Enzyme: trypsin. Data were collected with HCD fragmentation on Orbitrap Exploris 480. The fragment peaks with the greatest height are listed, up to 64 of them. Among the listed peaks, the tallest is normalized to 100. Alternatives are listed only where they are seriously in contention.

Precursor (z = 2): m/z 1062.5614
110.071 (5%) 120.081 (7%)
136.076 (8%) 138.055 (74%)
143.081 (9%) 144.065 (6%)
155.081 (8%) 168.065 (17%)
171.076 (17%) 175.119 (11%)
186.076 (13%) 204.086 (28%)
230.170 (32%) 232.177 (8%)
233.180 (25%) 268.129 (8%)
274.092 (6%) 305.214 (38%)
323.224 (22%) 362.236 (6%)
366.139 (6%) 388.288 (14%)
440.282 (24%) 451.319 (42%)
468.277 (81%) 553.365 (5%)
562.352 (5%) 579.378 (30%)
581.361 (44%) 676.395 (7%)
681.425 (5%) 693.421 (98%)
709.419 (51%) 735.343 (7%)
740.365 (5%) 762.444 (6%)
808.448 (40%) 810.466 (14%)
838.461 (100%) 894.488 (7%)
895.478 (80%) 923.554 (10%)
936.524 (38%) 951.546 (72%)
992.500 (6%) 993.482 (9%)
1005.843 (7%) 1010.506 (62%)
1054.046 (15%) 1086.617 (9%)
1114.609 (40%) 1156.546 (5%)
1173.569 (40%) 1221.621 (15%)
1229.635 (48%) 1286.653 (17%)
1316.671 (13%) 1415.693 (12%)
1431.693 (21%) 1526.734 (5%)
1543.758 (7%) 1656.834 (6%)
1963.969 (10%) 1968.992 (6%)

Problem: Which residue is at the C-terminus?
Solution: Lysine, written K.

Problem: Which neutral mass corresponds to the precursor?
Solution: 2123.108 Da, from (m/z − 1.00728) × 2.

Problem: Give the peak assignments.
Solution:
  451.319 y1
  579.378 y2
  693.421 y3
  808.448 y4
  895.478 y5
  1010.506 y6
  1173.569 y7
  1286.653 y8
  1415.693 y9
  1543.758 y10
  1656.834 y11
  468.277 b1
  581.361 b2
  709.419 b3
  838.461 b4
  951.546 b5
  1114.609 b6
  1229.635 b7
  1316.671 b8
  1431.693 b9
  562.352 y2-NH3
  676.395 y3-NH3
  992.500 y6-H2O
  993.482 y6-NH3
  1156.546 y7-NH3
  1526.734 y10-NH3
  440.282 a1
  553.365 a2
  681.425 a3
  810.466 a4
  923.554 a5
  1086.617 a6
  1054.046 precursor-NH3²⁺
  136.076 imm. Y
  305.214 cleaved tag

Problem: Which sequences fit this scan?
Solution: [+304.2071]-YLQEIYN[+0.9840]SN[+0.9840]NQK[+304.2071]
Est. probability: 99%

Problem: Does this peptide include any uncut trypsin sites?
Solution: Count: 0.